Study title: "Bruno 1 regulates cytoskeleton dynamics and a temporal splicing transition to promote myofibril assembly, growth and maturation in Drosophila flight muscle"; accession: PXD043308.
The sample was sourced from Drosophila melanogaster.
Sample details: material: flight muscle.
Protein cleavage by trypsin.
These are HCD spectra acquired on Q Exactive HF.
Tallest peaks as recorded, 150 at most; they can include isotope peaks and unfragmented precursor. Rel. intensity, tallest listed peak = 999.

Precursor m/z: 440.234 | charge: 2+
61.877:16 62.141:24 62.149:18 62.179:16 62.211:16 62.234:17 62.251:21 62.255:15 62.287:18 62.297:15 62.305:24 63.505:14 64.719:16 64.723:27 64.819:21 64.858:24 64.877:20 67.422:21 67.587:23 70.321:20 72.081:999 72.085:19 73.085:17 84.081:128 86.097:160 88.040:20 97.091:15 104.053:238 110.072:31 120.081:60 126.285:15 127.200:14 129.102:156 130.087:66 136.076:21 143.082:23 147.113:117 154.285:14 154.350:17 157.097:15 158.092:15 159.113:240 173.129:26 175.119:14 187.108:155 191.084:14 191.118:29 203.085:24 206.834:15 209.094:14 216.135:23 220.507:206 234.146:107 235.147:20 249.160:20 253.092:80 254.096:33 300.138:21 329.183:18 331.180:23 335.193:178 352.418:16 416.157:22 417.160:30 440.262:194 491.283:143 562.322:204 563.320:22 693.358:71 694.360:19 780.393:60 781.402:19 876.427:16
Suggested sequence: VSMAGVTSK
P(correct): 0.99
Runners-up: -
PTMs: none; Explained intensity: 66%; Bond coverage: 7 of 8; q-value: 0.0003; Observed mass: 878.453 Da; Order taken from the database: G5-V6
Peak identities:
72.08: Imm-V
73.09: Imm-V 13C
84.08: Imm-K-NH3
104.05: Imm-M
129.10: y1-H2O
130.09: y1-NH3
147.11: y1
157.10: GV internal
159.11: a2
187.11: b2
203.09: MA internal
216.14: y2-H2O
234.15: y2
235.15: y2 13C
300.14: b3-H2O
329.18: AGVT internal
335.19: y3
491.28: y5
562.32: y6
693.36: y7
694.36: y7 13C
780.39: y8
781.40: y8 13C